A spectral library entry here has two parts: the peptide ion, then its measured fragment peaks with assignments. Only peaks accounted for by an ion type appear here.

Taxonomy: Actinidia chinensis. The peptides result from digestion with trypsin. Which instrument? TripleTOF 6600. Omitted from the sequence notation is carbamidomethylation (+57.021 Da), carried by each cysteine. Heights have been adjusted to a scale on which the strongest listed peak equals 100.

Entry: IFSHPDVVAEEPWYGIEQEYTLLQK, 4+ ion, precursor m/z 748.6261
[102.05] 15.7 immonium E
[120.08] 14.5 immonium F
[129.10] 8.5 y1-H2O
[136.08] 33.7 immonium Y
[147.11] 18.2 y1
[159.09] 10.9 immonium W
[256.15] 16.9 internal-PW-CO
[258.15] 13.8 y2-NH3
[275.17] 19.8 y2
[284.14] 28.2 internal-PW
[388.26] 22.1 y3
[447.20] 9.7 internal-PWY
[485.25] 8.5 b4
[501.34] 16.9 y4
[602.39] 32.7 y5
[612.79] 7.3 b11++
[697.33] 7.3 b6
[746.35] 19.4 internal-PWYGIE
[754.36] 9.7 b13++
[765.45] 62.0 y6
[768.41] 12.1 a7
[796.40] 38.4 b7
[864.42] 13.3 b15++
[876.47] 9.7 y7-H2O
[884.45] 18.2 y14++
[894.50] 44.8 y7
[895.47] 48.1 b8
[966.50] 45.0 b9
[1005.52] 21.8 y8-NH3
[1022.56] 33.6 y8
[1095.55] 56.6 b10
[1133.58] 9.7 y9-H2O
[1151.59] 39.9 y9
[1206.58] 7.2 b11-H2O
[1224.58] 100.0 b11
[1304.67] 7.3 y11-NH3
[1321.69] 37.3 y11
[1484.76] 25.8 y12
[1749.88] 8.5 y14-H2O
Probability: 99%

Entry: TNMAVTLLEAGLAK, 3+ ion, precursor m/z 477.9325
[104.05] 6.7 immonium M
[215.14] 10.0 internal-TL
[218.15] 10.0 y2
[388.25] 13.4 y4
[407.76] 10.0 y8++
[459.30] 43.4 y5
[517.25] 13.4 b5
[570.33] 16.7 y6-H2O
[588.34] 100.0 y6
[600.29] 36.7 b6-H2O
[601.28] 10.0 b6-NH3
[618.28] 20.0 b6
[701.44] 76.9 y7
[713.37] 25.5 b7-H2O
[731.39] 36.7 b7
[814.51] 13.4 y8
[1101.56] 2.8 b11
Probability: 99%